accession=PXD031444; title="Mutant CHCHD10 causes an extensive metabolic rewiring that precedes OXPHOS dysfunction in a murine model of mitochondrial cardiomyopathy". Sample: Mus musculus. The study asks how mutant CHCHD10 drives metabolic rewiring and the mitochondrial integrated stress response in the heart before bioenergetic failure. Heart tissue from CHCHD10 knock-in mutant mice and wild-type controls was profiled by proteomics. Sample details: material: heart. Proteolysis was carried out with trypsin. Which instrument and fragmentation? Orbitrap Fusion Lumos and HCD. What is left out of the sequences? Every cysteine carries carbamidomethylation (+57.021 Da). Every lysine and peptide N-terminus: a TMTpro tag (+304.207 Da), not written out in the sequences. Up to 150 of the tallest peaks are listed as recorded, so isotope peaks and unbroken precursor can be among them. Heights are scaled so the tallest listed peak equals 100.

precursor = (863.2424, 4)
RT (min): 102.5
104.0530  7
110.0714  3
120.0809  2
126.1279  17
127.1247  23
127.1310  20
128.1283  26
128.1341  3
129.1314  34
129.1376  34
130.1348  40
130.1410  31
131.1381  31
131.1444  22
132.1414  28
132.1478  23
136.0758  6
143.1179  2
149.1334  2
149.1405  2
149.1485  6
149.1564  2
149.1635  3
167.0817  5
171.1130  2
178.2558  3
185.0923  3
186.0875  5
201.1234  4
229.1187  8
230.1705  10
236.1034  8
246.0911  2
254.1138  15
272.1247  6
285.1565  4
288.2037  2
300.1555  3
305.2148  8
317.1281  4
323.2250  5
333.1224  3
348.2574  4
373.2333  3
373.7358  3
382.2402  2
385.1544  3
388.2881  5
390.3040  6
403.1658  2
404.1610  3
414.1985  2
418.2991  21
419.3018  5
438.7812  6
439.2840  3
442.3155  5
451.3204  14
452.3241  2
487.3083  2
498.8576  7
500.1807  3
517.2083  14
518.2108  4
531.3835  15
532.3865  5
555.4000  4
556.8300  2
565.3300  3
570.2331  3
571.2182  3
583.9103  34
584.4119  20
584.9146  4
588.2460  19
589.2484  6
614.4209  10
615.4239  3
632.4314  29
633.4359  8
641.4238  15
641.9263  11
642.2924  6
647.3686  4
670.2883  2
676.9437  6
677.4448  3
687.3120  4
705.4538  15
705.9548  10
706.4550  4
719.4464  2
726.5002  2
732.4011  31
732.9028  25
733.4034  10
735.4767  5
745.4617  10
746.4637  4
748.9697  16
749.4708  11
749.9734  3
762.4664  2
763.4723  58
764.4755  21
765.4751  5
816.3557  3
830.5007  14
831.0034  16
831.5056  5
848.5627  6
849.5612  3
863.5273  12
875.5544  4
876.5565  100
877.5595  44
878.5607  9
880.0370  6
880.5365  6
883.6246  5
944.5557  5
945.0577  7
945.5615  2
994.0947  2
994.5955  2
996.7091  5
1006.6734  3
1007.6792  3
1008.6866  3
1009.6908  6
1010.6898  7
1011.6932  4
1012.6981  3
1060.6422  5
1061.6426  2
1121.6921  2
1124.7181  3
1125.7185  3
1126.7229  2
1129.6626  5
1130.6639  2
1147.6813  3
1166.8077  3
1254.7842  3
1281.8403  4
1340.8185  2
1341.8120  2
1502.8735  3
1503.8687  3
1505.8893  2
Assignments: y_1 +K 451.32; y_2 +K 883.62; y_2++ 442.32; y_3 +L 996.71; y_3++ 498.86; y_4++ +I 555.40; y_5 +G 1166.81; y_5++ 583.91; y_6 +N[Deamidated] 1281.84; y_6++ 641.42; y_7++ +A 676.94; y_8++ +G 705.45; y_9++ +S 748.97; y_10++ +Y 830.50; y_11++ +V 880.04; y_12++ +E 944.56; y_13++ +V 994.09; b_1 +I 418.30; b_2 +I 531.38; b_3 +T 632.43; b_4 +M 763.47; b_5 +L 876.56; b_7 +PS 1060.64; b_8 +S 1147.68; b_3-H2O 614.42; b_4-H2O 745.46; b_8-H2O 1129.66; a_1 390.30; a_4 735.48; a_5 848.56; int. AV-CO 143.12; int. PS-H2O 167.08; int. AV 171.11; int. PS 185.09; int. NA 186.09; int. VE-CO 201.12; int. VE 229.12; int. MN 246.09; int. PSS-H2O 254.11; int. PSS 272.12; int. NAV 285.16; int. AVE 300.16; int. MNA 317.13; int. SMN 333.12; int. PSSM 403.17; int. SMNA 404.16; int. NAVE 414.20; int. PSSMN 517.21; int. PSSMNA 588.25; imm. M 104.05; imm. Y 136.08; tag ion 305.21; tag reporter 126.13; tag reporter 127.12; tag reporter 127.13; tag reporter 128.13; tag reporter 128.13; tag reporter 129.13; tag reporter 129.14; tag reporter 130.13; tag reporter 130.14; tag reporter 131.14; tag reporter 131.14; tag reporter 132.14; tag reporter 132.15; b_1 isotope 419.30; y_1 isotope 452.32; int. PSSMN isotope 518.21; b_2 isotope 532.39; y_5++ isotope 584.41; y_5++ 2nd isotope 584.91; int. PSSMNA isotope 589.25; b_3-H2O isotope 615.42; b_3 isotope 633.44; y_6++ isotope 641.93; y_7++ isotope 677.44; y_8++ isotope 705.95; y_8++ 2nd isotope 706.46; b_4-H2O isotope 746.46; y_9++ isotope 749.47; y_9++ 2nd isotope 749.97; b_4 isotope 764.48; b_4 2nd isotope 765.48; y_10++ isotope 831.00; y_10++ 2nd isotope 831.51; a_5 isotope 849.56; b_5 isotope 877.56; b_5 2nd isotope 878.56; y_11++ isotope 880.54; y_12++ isotope 945.06; y_12++ 2nd isotope 945.56; y_13++ isotope 994.60; b_7 isotope 1061.64; b_8-H2O isotope 1130.66
Best candidate: IITMLPSSMNAVEVYSGAN[Deamidated]GILKK
Assignment confidence: confident, 99%
PTMs: deamidation on N19 | Calculated mass: 3448.9495 Da | Explained intensity: 81% | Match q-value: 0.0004 | Source protein: 3-hydroxyisobutyrate dehydrogenase, mitochondrial (Hibadh, Q99L13) | Species: Mus musculus | Order taken from the database: P6-S7, M9-A11